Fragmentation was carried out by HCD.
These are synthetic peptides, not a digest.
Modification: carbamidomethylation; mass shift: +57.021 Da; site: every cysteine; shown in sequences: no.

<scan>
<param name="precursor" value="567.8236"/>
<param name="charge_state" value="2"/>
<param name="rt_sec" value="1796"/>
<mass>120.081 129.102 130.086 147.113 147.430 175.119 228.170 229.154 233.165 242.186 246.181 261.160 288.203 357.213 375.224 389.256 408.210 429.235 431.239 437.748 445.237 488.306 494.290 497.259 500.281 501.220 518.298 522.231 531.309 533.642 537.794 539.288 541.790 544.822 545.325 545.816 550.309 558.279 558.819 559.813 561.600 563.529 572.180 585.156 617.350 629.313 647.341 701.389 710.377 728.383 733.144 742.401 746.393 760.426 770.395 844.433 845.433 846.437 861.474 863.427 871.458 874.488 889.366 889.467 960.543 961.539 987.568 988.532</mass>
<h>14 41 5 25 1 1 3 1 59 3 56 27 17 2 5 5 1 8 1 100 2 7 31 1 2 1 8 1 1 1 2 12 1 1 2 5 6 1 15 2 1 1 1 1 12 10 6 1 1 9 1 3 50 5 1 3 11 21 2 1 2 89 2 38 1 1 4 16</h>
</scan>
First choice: FLKEELEVK
Match confidence: 99%
Other candidates: -
PTMs: none | Molecular formula: C53H87N11O16 | Calculated mass: 1133.6332 Da | Matched intensity: 84% | Cleavages seen: 8 of 8
Fragment assignments: {"F immonium": 120.081, "y1-H2O": 129.102, "y1-NH3": 130.086, "y1": 147.113, "y2-H2O": 228.170, "y2-NH3": 229.154, "a2": 233.165, "internal LK": 242.186, "y2": 246.181, "b2": 261.160, "y3-H2O": 357.213, "y3": 375.224, "b3": 389.256, "y7-NH3^2+": 429.235, "y7^2+": 437.748, "b7^2+": 445.237, "y4": 488.306, "y8^2+": 494.290, "internal EELE": 501.220, "b4": 518.298, "precursor-H2O^2+": 558.819, "y5": 617.350, "b5": 647.341, "y6-H2O": 728.383, "y6": 746.393, "b6": 760.426, "a7": 861.474, "b7-H2O": 871.458, "y7": 874.488, "b7": 889.467, "a8": 960.543, "a8 isotope": 961.539, "y8": 987.568, "b8": 988.532}